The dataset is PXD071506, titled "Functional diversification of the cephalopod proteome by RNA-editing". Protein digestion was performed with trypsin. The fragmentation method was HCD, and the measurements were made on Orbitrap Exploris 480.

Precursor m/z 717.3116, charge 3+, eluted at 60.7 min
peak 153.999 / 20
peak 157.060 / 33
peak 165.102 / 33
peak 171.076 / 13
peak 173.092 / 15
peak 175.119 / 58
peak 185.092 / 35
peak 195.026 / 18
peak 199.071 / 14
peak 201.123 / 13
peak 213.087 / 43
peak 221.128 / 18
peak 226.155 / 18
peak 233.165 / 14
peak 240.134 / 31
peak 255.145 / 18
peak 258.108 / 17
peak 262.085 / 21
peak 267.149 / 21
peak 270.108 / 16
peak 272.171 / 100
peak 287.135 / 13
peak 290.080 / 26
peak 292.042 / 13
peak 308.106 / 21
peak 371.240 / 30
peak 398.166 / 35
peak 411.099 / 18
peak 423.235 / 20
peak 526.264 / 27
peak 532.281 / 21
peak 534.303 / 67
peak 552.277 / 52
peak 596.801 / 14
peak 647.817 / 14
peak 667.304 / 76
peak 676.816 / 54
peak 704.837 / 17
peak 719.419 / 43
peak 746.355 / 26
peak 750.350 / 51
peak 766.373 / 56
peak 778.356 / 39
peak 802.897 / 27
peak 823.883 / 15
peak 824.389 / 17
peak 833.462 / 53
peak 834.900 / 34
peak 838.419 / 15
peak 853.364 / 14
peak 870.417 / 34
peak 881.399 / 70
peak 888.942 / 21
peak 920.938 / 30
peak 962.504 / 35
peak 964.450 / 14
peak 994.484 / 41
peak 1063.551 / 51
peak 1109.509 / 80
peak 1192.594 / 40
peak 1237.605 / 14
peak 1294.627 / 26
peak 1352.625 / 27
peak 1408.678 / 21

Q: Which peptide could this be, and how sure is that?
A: C[Cysteinyl]STALM[Oxidation]NGKDLDVDETFR (prob. 90%)

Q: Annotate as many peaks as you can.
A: 175.119 [y1+] | 195.026 [a1+] | 292.042 [b2-H2O+] | 411.099 [b3+] | 423.235 [y3+] | 552.277 [y4+] | 647.817 [y11++] | 667.304 [y5+] | 704.837 [y12++] | 746.355 [y13-CH4SO++] | 766.373 [y6+] | 778.356 [y13++] | 802.897 [y14-CH4SO++] | 834.900 [y14++] | 838.419 [y15-CH4SO++] | 870.417 [y15++] | 881.399 [y7+] | 888.942 [y16-CH4SO++] | 920.938 [y16++] | 964.450 [y17++] | 994.484 [y8+] | 1109.509 [y9+] | 1237.605 [y10+] | 1294.627 [y11+] | 1408.678 [y12+]

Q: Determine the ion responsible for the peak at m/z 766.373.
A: The signal at m/z 766.373 is annotated y6+: the last 6 residues (VDETFR), charge 1+.

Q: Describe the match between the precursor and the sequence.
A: Calculated m/z 717.3115 implies an error of +0.2 ppm.

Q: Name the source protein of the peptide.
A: Sodium/potassium-transporting ATPase subunit alpha (A4LAB2, Doryteuthis pealeii), residues 523 to 540.

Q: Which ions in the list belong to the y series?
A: y1, y3, y4, y5, y6, y7, y8, y9, y10, y11, y12, y13, y14, y15, y16 and y17.